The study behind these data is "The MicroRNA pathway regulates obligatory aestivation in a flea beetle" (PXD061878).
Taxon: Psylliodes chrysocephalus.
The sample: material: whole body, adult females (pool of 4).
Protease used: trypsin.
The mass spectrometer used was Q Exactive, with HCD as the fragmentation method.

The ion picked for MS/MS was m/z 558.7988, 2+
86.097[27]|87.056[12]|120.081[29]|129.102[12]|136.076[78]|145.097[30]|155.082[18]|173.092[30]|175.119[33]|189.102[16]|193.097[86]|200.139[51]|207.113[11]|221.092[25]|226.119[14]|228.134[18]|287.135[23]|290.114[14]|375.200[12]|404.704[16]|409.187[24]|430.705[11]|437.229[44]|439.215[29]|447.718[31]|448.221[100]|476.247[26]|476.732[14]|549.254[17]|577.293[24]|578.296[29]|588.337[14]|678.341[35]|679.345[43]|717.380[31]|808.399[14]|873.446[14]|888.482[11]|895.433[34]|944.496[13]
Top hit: TANIEAADIAK, fairly confident
Modifications: none
Protein: Glycine cleavage system P protein (PSYICH_LOCUS14010, A0A9P0GHQ2)
Precursor neutral mass: 1115.583 Da
Order not fixed by the main ion series: T1-A2, A6-K11
Fragment matches: 588.337 is y6, 717.380 is y7, 944.496 is y9, 173.092 is b2, 287.135 is b3, 129.102 is y1-18, 200.139 is y2-18, 155.082 is b2-18, 145.097 is a2, 86.097 is imm L/I, 87.056 is imm N